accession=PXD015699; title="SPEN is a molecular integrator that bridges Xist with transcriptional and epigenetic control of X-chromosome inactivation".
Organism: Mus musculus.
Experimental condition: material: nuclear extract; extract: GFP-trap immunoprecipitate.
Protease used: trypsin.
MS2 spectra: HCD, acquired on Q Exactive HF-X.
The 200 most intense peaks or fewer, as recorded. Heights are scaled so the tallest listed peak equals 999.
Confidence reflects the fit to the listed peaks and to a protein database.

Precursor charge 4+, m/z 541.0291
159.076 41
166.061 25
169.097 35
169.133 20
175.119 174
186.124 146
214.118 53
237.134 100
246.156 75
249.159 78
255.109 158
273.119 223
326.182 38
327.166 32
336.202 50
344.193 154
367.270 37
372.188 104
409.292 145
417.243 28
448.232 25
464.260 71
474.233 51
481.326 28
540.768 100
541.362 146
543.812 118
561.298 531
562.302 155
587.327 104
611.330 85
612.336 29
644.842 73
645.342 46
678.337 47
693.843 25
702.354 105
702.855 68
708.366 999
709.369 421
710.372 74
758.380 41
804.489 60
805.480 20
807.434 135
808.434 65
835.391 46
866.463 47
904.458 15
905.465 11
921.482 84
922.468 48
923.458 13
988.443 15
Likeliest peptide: VHVQFFDDSPTRGWVSKR 0.99
Modifications: none | Chemical formula: C98H145N29O27 | Precursor mass error: +0.4 ppm | Bonds covered: 9 of 17 | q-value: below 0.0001 | Protein's organism: Mus musculus | Measured neutral mass: 2160.087 Da | Stretches of unproven order: V1-H2, P10-K17
What each peak is: 175.119 -> y1, 237.134 -> b2, 336.202 -> b3, 464.260 -> b4, 543.812 -> y9++, 587.327 -> y10++, 611.330 -> b5, 612.336 -> b5 M+1, 644.842 -> y11++, 645.342 -> y11++ M+1, 693.843 -> y12-NH3++, 702.354 -> y12++, 702.855 -> y12++ M+1, 988.443 -> b8
Another precursor seems to contribute: GTNVFGSLER [z=2] - 159.076 -> b2, 273.119 -> b3, 372.188 -> b4, 417.243 -> y3, 561.298 -> y5, 708.366 -> y6, 807.434 -> y7, 921.482 -> y8